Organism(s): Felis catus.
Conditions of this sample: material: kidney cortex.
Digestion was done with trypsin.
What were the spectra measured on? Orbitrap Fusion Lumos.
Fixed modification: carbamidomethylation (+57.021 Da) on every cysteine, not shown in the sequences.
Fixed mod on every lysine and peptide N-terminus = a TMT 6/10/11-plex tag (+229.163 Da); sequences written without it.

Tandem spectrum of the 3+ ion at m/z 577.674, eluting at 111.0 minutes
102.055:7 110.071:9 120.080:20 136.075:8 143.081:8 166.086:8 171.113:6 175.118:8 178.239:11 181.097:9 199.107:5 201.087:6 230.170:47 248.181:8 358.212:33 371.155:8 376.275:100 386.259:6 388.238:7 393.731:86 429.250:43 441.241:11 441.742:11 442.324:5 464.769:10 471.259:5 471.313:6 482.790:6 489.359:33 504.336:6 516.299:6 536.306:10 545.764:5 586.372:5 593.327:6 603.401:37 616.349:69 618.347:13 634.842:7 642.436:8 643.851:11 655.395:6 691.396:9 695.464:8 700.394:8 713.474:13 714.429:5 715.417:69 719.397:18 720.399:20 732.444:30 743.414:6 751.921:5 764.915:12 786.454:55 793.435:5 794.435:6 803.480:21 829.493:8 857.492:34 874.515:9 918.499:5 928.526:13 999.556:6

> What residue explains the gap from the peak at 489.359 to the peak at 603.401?
The residue mass of asparagine (N) is 114.043, which matches the gap of 114.042.

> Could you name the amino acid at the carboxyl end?
That is lysine (K).

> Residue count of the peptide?
13 residues long.

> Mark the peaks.
376.28 y1, 489.36 y2, 603.40 y3, 732.44 y4, 803.48 y5, 874.52 y6, 388.24 b2, 616.35 b4, 715.42 b5, 786.45 b6, 857.49 b7, 928.53 b8, 999.56 b9, 586.37 y3-NH3, 714.43 y4-H2O, 358.21 y4-NH3(2+), 393.73 y5-NH3(2+), 429.25 y6-NH3(2+), 464.77 y7-NH3(2+), 829.49 a7, 143.08 internal AA, 171.11 internal VA, 201.09 internal AE, 102.06 imm(E), 230.17 intact tag

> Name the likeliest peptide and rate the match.
ASIDVAAAAENIK
Posterior probability: 99%

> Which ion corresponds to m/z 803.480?
Ion: y5. m/z: 803.480. Corresponds to the last 5 residues (AENIK), charge 1+.